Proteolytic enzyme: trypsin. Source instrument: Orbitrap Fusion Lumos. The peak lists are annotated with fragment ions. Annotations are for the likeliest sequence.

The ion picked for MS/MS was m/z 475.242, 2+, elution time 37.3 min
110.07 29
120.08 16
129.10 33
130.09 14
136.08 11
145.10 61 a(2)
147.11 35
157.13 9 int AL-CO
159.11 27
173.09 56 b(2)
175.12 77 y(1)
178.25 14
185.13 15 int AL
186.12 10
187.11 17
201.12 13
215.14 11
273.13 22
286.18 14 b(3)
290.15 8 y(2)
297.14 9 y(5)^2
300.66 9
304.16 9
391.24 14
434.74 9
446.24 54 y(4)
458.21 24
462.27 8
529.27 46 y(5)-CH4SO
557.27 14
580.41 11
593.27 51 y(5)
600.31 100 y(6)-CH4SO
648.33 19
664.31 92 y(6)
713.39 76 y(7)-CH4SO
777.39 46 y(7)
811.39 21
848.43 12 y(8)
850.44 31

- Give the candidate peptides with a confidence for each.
  1. TALAM[Oxidation]GVDR (very high, 99%)

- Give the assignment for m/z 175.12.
  The ion y(1) gives the peak at m/z 175.12; it corresponds to the last residue (R), charge 1+.

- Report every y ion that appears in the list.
  y1, y2, y4, y5, y6, y7 and y8.